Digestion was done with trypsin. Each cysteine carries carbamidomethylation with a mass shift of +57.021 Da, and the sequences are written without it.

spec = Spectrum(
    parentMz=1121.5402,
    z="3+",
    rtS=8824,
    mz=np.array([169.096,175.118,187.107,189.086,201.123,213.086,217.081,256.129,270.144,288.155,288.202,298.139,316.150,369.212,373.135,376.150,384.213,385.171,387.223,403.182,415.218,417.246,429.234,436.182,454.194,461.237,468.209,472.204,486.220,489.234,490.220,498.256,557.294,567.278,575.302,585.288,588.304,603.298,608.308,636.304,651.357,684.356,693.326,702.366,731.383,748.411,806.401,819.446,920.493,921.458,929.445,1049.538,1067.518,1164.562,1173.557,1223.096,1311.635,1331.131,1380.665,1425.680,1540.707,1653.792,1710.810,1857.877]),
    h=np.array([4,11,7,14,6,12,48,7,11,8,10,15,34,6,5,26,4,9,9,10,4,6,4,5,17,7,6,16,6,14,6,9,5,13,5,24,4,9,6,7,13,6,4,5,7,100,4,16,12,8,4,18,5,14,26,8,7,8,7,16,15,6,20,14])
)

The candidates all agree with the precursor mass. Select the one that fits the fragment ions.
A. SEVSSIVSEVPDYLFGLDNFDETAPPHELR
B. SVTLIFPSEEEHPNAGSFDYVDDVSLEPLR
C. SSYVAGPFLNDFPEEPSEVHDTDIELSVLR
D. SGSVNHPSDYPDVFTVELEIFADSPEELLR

Candidate A.

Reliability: 0.99
Assignments:
* 169.10 = int AP
* 175.12 = y1
* 187.11 = int VS
* 189.09 = a2
* 201.12 = int SI
* 213.09 = int PD
* 217.08 = b2
* 270.14 = int TAP
* 288.16 = a3
* 288.20 = y2
* 298.14 = b3-H2O
* 316.15 = b3
* 376.15 = int PDY
* 385.17 = b4-H2O
* 387.22 = int VSSI
* 403.18 = b4
* 415.22 = int VSEV
* 417.25 = y3
* 429.23 = int IVSE
* 472.20 = b5-H2O
* 489.23 = int PDYL
* 490.22 = b5
* 575.30 = a6
* 585.29 = b6-H2O
* 603.30 = b6
* 636.30 = int PDYLF
* 651.36 = y5
* 684.36 = b7-H2O
* 693.33 = int PDYLFG
* 702.37 = b7
* 731.38 = y6-NH3
* 748.41 = y6
* 819.45 = y7
* 920.49 = y8
* 929.45 = y16 2+
* 1049.54 = y9
* 1067.52 = y18 2+
* 1164.56 = y10
* 1173.56 = y20 2+
* 1223.10 = y21 2+
* 1311.64 = y11
* 1331.13 = y23 2+
* 1380.67 = y24 2+
* 1425.68 = y12
* 1540.71 = y13
* 1653.79 = y14
* 1710.81 = y15
* 1857.88 = y16